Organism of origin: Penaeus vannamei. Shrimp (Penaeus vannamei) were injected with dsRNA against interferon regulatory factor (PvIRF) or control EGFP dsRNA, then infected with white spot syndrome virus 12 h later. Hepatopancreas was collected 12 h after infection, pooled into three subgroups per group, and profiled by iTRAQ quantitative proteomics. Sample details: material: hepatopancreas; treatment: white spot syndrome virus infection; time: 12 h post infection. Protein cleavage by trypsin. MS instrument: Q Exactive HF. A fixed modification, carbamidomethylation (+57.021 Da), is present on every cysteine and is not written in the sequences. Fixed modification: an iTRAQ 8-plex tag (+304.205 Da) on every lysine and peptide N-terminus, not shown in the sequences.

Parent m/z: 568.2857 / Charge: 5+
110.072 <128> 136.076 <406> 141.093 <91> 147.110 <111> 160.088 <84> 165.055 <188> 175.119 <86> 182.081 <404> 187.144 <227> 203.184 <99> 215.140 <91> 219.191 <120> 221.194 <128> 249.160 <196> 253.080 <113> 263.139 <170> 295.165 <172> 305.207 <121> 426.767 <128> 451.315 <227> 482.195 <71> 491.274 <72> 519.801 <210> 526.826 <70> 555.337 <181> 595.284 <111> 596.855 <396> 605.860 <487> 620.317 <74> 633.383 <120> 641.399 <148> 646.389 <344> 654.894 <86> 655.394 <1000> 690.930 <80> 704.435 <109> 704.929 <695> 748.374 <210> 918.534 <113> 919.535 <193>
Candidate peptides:
* GEEQFTSAFDVQENVGSEQK	possible
Neutral mass: 2836.392 Da
Assignments: {"y1": 451.315, "b2": 491.274, "b3": 620.317, "b4": 748.374}